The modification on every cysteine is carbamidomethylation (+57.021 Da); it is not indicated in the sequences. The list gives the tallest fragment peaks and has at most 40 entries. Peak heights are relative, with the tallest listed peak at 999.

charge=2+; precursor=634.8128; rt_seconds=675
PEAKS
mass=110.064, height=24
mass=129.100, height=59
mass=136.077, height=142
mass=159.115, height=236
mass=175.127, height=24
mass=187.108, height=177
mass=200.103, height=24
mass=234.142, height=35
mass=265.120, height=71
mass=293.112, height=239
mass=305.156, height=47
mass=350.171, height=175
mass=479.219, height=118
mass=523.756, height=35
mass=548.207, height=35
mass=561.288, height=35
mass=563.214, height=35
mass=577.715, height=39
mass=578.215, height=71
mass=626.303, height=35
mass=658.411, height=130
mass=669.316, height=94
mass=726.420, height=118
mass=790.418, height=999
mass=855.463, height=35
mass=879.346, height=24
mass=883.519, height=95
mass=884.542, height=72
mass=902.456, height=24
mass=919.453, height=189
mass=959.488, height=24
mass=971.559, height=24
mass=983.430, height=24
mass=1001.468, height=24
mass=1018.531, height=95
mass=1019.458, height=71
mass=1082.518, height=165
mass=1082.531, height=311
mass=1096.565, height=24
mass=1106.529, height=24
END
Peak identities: 790.418: y_7, 919.453: y_8 +E, 1082.518: y_9 +Y, 187.108: b_2 +SV, 350.171: b_3 +Y, 479.219: b_4 +E, 855.463: y_8-CH4SO, 159.115: a_2, 626.303: parent-NH3^2, 265.120: internal-YE-CO, 293.112: internal-YE, 136.077: immonium Y
Possible identities:
1. SVYEPM(ox)QTGLK (confidence 90%)
Theoretical neutral mass: 1267.6118 Da
Precursor mass error: -0.6 ppm
Explained intensity: 61%
Bonds covered: 3 of 10
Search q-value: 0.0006
Observed mass: 1267.611 Da
Order not fixed by the main ion series: S1-V2, P5-K11

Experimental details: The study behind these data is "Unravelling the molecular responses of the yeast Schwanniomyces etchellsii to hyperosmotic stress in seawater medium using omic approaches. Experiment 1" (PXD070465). Conditions of this sample: organism: Schwanniomyces etchellsii; strain: CECT 11406; material: yeast cells. Proteolysis: trypsin. MS used: TripleTOF 6600+.